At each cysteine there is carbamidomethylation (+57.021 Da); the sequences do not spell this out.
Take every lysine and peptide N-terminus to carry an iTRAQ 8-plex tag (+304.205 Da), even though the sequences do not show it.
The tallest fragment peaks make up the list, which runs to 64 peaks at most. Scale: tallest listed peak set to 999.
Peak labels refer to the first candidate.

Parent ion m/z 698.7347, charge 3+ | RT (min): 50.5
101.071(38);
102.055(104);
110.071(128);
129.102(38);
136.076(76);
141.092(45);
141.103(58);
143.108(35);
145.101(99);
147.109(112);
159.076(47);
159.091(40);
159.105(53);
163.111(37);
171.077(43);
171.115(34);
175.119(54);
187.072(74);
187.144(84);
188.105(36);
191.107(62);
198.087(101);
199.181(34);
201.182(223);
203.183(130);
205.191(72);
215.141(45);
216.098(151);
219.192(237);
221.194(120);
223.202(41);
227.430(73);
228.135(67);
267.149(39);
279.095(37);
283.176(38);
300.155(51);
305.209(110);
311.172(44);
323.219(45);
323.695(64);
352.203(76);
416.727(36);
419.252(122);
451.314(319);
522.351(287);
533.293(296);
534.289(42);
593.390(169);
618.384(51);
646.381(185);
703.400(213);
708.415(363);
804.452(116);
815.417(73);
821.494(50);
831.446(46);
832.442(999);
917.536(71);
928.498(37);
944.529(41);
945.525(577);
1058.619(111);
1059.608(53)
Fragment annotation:
451.31	y1
522.35	y2
593.39	y3
708.42	y4
821.49	y5
419.25	b1
533.29	b2
646.38	b3
703.40	b4
832.44	b5
945.53	b6
1058.62	b7
815.42	b5-NH3
928.50	b6-NH3
618.38	a3
804.45	a5
917.54	a6
159.08	GE-CO internal
187.07	GE internal
198.09	NT-H2O internal
216.10	NT internal
228.14	NL internal
300.16	LGE internal
102.06	immonium E
305.21	tag ion
Ranked matches:
* NNLGELINTLN(+0.98)AAK | confident
Modifications: deamidation on N11; Chemical formula: C77[13C]14H156N24[15N]2O29; Backbone bonds with an ion: 12 of 13; Precursor neutral mass: 2093.182 Da; Stretches of unproven order: N8-T9

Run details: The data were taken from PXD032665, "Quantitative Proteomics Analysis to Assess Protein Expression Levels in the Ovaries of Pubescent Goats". Species: Capra hircus. Sample details: strain: Anhui white goat; material: ovary; itraq mix: prepubertal and pubertal ovaries. The sample was digested using trypsin. Mass spectrometer used: Q Exactive HF.